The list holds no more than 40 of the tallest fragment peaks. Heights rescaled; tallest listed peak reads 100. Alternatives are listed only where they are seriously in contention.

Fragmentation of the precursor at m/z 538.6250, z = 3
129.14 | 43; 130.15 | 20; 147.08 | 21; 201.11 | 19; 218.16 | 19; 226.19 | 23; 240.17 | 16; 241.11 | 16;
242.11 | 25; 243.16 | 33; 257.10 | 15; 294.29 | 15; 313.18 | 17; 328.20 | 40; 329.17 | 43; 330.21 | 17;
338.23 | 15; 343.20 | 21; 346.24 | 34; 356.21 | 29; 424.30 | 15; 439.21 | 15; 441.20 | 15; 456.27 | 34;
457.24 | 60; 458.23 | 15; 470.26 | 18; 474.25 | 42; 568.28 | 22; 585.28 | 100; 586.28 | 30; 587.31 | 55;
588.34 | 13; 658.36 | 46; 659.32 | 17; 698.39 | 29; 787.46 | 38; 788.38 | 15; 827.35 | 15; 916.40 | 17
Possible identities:
#1 ELLTQIGKSTSKT[+79.9663]K | 0.35
#2 ELLTQIGKSTS[+79.9663]KTK | 0.30
#3 ELLTQIGKS[+79.9663]TSKTK | 0.15
#4 ELLTQIGKST[+79.9663]SKTK | 0.10
Localization is not certain.
Measured neutral mass: 1612.853 Da
Matched peaks for the leading candidate: 129.14 is y1-H2O, 147.08 is y1, 243.16 is b2, 328.20 is y2 or a3, 338.23 is b3-H2O, 356.21 is b3, 439.21 is b4-H2O or y3-NH3, 456.27 is y3, 457.24 is b4, 458.23 is b4 iso1, 568.28 is b5-NH3, 585.28 is b5, 586.28 is b5 iso1, 698.39 is b6, 916.40 is y8

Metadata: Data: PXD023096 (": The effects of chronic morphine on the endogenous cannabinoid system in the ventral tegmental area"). The sample material stems from Rattus norvegicus. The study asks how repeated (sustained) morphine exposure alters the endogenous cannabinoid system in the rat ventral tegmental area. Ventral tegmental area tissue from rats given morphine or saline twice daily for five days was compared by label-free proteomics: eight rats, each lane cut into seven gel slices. Recorded for this sample: strain: Sprague Dawley; material: ventral tegmental area tissue; extract: RIPA lysate, SDS-PAGE in-gel trypsin digest. Note that the instrument was Orbitrap Fusion Lumos. Fragment masses are of low resolution, good to about 0.5 m/z.